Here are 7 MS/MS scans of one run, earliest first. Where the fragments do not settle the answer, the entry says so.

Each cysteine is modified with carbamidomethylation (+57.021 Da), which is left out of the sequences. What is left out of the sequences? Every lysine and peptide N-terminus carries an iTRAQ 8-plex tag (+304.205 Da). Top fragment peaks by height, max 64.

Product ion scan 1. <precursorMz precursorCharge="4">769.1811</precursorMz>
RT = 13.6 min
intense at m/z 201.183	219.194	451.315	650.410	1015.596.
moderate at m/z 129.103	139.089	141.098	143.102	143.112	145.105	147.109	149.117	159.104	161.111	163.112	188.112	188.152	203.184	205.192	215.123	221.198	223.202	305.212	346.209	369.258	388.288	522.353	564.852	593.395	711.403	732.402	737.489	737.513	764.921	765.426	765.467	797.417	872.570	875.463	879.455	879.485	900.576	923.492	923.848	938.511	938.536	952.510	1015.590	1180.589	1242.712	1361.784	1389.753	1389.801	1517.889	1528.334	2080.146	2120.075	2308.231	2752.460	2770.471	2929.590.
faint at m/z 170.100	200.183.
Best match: KYDLNFKEENNN[Deamidated]GAAK via the M+1 peak
Est. probability: 0.90
Peak labels: 451.315 = y1 | 522.353 = y2 | 593.395 = y3 | 650.410 = y4 | 765.426 = y5 | 879.485 = y6 | 737.513 = b1 | 369.258 = b1^2 | 900.576 = b2 | 1015.596 = b3 | 564.852 = b4^2 | 1242.712 = b5 | 1389.801 = b6 | 2080.146 = b9 | 2308.231 = b11 | 872.570 = a2 | 305.212 = cleaved tag

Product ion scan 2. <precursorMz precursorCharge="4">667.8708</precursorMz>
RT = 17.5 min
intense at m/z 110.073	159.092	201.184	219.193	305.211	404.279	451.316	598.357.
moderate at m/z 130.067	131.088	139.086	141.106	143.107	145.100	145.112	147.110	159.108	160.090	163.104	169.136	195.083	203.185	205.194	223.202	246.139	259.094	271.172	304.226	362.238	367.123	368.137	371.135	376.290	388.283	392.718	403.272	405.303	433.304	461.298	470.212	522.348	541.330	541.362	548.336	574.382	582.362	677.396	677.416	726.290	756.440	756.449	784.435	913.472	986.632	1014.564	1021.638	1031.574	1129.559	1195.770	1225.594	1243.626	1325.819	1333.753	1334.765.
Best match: VHGWETDNVEEIAKK via the M+1 peak
Est. probability: 0.75
Alternative assignments: VHGWETDN[Deamidated]VEEIAKK [0.20]
Deamidation and a 13C precursor both add about 1 Da.
Peak labels, assuming the first: 451.316 = y1 | 1325.819 = y6 | 404.279 = b1 | 541.330 = b2 | 271.172 = b2^2 | 598.357 = b3 | 784.435 = b4 | 392.718 = b4^2 | 913.472 = b5 | 1129.559 = b7 | 433.304 = y1-H2O | 1225.594 = b8-H2O | 756.440 = a4 | 110.073 = immonium H | 159.092 = immonium W | 305.211 = cleaved tag

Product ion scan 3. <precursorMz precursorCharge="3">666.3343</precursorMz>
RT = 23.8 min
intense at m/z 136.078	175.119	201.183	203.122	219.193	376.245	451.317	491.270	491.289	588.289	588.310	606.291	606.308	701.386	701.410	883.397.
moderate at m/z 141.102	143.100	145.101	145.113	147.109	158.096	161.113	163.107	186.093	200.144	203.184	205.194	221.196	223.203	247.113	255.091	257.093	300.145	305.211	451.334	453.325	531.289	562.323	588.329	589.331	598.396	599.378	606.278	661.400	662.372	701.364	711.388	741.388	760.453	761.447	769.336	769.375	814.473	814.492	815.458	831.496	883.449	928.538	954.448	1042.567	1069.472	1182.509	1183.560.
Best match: ADDYNANNIIGENLR via the M+1 peak
Est. probability: 0.60
Alternative assignments: ADDYNAN[Deamidated]NIIGENLR [0.35]
Deamidation and a 13C precursor both add about 1 Da.
Peak labels, assuming the first: 175.119 = y1 | 531.289 = y4 | 588.310 = y5 | 701.386 = y6 | 814.473 = y7 | 928.538 = y8 | 1042.567 = y9 | 376.245 = b1 | 491.270 = b2 | 606.308 = b3 | 769.375 = b4 | 883.397 = b5 | 954.448 = b6 | 1182.509 = b8 | 588.289 = b3-H2O | 136.078 = immonium Y | 305.211 = cleaved tag

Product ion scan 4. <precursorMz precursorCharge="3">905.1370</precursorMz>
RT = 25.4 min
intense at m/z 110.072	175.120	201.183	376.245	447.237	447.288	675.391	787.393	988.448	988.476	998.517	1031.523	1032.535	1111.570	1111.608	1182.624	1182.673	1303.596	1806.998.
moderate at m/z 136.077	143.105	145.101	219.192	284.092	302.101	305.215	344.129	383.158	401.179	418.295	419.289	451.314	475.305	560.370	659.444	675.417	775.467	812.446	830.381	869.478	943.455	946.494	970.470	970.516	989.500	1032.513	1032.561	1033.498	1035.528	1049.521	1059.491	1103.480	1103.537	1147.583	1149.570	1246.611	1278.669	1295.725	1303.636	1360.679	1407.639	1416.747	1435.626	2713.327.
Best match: AVAEHGELALITVDGPQATTEER via the M+2 peak
Est. probability: 0.98
Peak labels: 175.120 = y1 | 988.476 = y9 | 1103.480 = y10 | 1303.596 = y12 | 376.245 = b1 | 675.391 = b4 | 812.446 = b5 | 869.478 = b6 | 998.517 = b7 | 1111.608 = b8 | 1182.624 = b9 | 1295.725 = b10 | 970.470 = y9-H2O | 970.516 = a7 | 110.072 = immonium H

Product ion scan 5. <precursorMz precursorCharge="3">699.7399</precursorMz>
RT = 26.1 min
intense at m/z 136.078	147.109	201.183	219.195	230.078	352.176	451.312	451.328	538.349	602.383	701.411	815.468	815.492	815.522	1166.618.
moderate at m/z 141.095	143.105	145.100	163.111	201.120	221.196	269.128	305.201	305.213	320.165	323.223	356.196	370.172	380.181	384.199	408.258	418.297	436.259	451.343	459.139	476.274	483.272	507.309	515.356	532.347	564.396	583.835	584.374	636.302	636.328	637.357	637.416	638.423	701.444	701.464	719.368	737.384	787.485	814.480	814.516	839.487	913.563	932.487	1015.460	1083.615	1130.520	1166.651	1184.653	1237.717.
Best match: PLSVNPGNTVLYSK
Est. probability: 0.99
Peak labels: 451.312 = y1 | 538.349 = y2 | 701.411 = y3 | 913.563 = y5 | 515.356 = b2 | 602.383 = b3 | 701.444 = b4 | 815.492 = b5 | 1083.615 = b8 | 1184.653 = b9 | 839.487 = y13-H2O^2 | 584.374 = b3-H2O | 1166.651 = b9-H2O | 370.172 = internal-PGNT | 136.078 = immonium Y | 305.213 = cleaved tag

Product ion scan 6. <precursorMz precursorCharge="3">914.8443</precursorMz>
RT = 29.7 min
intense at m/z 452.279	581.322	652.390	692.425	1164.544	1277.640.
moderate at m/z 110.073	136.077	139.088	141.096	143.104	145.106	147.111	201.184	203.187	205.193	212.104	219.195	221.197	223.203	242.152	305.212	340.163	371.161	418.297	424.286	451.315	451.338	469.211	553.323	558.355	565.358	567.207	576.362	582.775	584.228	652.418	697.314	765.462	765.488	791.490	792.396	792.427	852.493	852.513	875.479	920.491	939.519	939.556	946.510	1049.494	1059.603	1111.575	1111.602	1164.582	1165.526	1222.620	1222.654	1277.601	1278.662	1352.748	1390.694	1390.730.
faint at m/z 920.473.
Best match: ISAPSDAIYVGLGTHYVPSGK via the M+2 peak
Est. probability: 0.90
Peak labels: 451.315 = y1 | 692.425 = y4 | 791.490 = y5 | 418.297 = b1 | 576.362 = b3 | 875.479 = b6 | 946.510 = b7 | 1059.603 = b8 | 1222.654 = b9 | 558.355 = b3-H2O | 110.073 = immonium H | 136.077 = immonium Y | 305.212 = cleaved tag

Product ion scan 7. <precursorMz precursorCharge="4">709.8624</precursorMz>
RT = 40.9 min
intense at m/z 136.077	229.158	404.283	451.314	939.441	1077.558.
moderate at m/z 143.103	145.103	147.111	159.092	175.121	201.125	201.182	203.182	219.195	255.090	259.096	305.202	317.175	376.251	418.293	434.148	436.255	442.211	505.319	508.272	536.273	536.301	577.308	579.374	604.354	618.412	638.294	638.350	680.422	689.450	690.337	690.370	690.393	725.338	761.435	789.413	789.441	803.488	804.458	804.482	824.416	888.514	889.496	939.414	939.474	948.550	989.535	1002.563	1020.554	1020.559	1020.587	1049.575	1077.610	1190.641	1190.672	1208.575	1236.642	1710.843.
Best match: MSDSVDLSSYAQNLPGWTGAK via the M+1 peak
Est. probability: 0.50
Alternative assignments: MSDSVDLSSYAQN[Deamidated]LPGWTGAK [0.30]; MSDSVDLSSYAQ[Deamidated]NLPGWTGAK [0.05]
Deamidation and a 13C precursor both add about 1 Da.
Peak labels, assuming the first: 451.314 = y1 | 579.374 = y3 | 680.422 = y4 | 1020.587 = y7 | 436.255 = b1 | 725.338 = b4 | 824.416 = b5 | 939.441 = b6 | 505.319 = y2-NH3 | 1002.563 = y7-H2O | 1208.575 = b9-H2O | 442.211 = internal-PGWT | 136.077 = immonium Y | 159.092 = immonium W

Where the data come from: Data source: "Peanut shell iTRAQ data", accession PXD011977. The sample derives from Arachis hypogaea. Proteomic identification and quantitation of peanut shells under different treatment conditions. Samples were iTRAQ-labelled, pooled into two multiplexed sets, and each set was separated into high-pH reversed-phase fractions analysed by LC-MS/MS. Recorded for this sample: run type: fraction series; material: shell; extract: high-pH reversed-phase peptide fraction; itraq channels: mixed treatment conditions. The proteins were cleaved with trypsin. Analysis was carried out on TripleTOF 5600.